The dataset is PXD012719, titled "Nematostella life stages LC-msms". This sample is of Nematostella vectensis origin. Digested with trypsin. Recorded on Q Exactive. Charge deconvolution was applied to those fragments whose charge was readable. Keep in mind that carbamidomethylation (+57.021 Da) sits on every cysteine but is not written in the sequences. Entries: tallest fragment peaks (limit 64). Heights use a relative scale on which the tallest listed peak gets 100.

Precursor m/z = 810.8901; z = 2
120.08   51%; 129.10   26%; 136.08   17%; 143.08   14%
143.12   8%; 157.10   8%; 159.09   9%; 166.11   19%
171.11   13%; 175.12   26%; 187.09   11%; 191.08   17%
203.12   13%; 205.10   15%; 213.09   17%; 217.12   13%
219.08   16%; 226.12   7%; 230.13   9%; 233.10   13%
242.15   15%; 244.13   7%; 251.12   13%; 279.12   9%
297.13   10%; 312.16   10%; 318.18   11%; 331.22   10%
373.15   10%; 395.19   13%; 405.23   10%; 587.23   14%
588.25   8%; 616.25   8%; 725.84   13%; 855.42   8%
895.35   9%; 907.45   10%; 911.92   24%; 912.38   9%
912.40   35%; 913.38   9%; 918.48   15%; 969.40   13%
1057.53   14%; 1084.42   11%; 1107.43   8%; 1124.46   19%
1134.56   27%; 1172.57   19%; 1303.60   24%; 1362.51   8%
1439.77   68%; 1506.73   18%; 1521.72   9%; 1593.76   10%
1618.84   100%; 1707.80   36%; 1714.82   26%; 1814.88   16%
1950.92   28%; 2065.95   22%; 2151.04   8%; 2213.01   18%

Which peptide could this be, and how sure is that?
VAFMDTDEYKVFR
Certainty: secure, 99%
Close rivals: none

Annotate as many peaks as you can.
175.12  y1
1057.53  y8
1172.57  y9
1303.60  y10
725.84  y11^2
1521.72  y12
171.11  b2
318.18  b3
143.12  a2
120.08  imm F
136.08  imm Y

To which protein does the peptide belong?
Succinate dehydrogenase [ubiquinone] iron-sulfur subunit, mitochondrial (NEMVEDRAFT_v1g181975, A7RU24), residues 232 to 244.